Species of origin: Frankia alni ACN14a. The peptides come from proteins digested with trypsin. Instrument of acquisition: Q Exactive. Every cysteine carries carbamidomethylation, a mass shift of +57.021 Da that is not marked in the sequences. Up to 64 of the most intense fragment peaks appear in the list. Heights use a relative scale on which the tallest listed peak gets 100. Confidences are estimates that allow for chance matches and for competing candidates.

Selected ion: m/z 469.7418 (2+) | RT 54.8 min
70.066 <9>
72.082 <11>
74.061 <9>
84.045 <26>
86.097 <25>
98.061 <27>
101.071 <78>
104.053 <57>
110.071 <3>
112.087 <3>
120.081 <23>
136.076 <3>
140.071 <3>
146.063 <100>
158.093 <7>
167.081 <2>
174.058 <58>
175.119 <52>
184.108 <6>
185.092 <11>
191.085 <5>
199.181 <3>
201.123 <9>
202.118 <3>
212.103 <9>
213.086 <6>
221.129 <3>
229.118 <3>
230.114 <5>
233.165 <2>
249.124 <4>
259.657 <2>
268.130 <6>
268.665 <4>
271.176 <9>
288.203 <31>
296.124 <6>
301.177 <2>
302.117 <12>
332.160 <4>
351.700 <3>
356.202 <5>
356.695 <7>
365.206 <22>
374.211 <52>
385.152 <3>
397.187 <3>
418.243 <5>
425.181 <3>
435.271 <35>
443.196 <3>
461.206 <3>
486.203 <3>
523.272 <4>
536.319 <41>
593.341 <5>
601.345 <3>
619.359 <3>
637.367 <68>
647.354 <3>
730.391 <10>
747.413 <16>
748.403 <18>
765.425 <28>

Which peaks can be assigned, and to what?
146.063 (a1) | 101.071 (imm. Q) | 637.367 (y5) | 174.058 (b1) | 104.053 (imm. M) | 374.211 (y6-H2O^2) | 175.119 (y1) | 536.319 (y4) | 435.271 (y3) | 288.203 (y2) | 765.425 (y6) | 84.045 (imm. Q-NH3) | 86.097 (imm. L/I) | 120.081 (imm. F) | 748.403 (y6-NH3) | 747.413 (y6-H2O) | 302.117 (b2) | 271.176 (y2-NH3) | 74.061 (imm. T) | 212.103 (int(QT-H2O)) | 158.093 (y1-NH3) | 418.243 (y3-NH3) | 230.114 (int(QT)) | 249.124 (int(TF)) | 268.665 (y4^2) | 202.118 (int(QT-CO)) | 385.152 (b3-H2O) | 112.087 (imm. R-NH3) | 221.129 (int(TF-CO)) | 486.203 (b4-H2O) | 619.359 (y5-H2O) | 259.657 (y4-H2O^2)

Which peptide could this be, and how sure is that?
[+42.0106]-MQTTFLR (99%)

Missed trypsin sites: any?
Zero missed sites.

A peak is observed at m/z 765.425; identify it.
m/z 765.425 = y6; the last 6 residues (QTTFLR), charge 1+.